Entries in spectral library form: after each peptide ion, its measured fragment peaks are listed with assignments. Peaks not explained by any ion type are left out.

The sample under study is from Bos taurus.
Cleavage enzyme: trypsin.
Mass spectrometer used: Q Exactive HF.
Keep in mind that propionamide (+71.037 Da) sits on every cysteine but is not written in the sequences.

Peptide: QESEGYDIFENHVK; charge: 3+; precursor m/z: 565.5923
120.081 -> I=100 <imm(F)>
129.102 -> I=24 <y1-H2O>
130.087 -> I=19 <y1-NH3>
136.076 -> I=65 <imm(Y)>
147.113 -> I=37 <y1>
230.114 -> I=15 <a2>
241.083 -> I=16 <b2-NH3>
328.113 -> I=15 <b3-NH3>
336.116 -> I=22 <int. GYD>
381.148 -> I=12 <int. ENH>
383.239 -> I=11 <y3>
387.202 -> I=18 <y6++>
497.279 -> I=19 <y4>
501.257 -> I=11 <y8++>
513.194 -> I=15 <b5-H2O>
528.218 -> I=15 <int. FENH>
626.334 -> I=22 <y5>
756.366 -> I=13 <y6-NH3>
773.391 -> I=92 <y6>
791.283 -> I=42 <b7-H2O>
886.472 -> I=89 <y7>
1001.496 -> I=22 <y8>
Confidence: 99%

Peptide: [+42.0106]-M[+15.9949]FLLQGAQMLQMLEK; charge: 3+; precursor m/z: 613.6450
129.102 -> I=11 <y1-H2O>
130.087 -> I=9 <y1-NH3>
147.113 -> I=13 <y1>
190.053 -> I=100 <b1>
233.164 -> I=26 <int. FL-CO>
242.149 -> I=14 <int. LQ>
258.145 -> I=19 <y2-H2O>
261.159 -> I=21 <int. FL>
337.123 -> I=45 <b2>
373.189 -> I=16 <int. QML>
389.242 -> I=15 <y3>
422.208 -> I=12 <a3>
450.204 -> I=27 <b3>
520.282 -> I=15 <y4>
629.813 -> I=17 <y11-H2O++>
630.329 -> I=10 <y5-H2O>
648.337 -> I=23 <y5>
748.375 -> I=16 <b6>
761.418 -> I=17 <y6>
892.462 -> I=33 <y7>
1020.520 -> I=11 <y8>
1148.575 -> I=21 <y10>
Confidence: 99%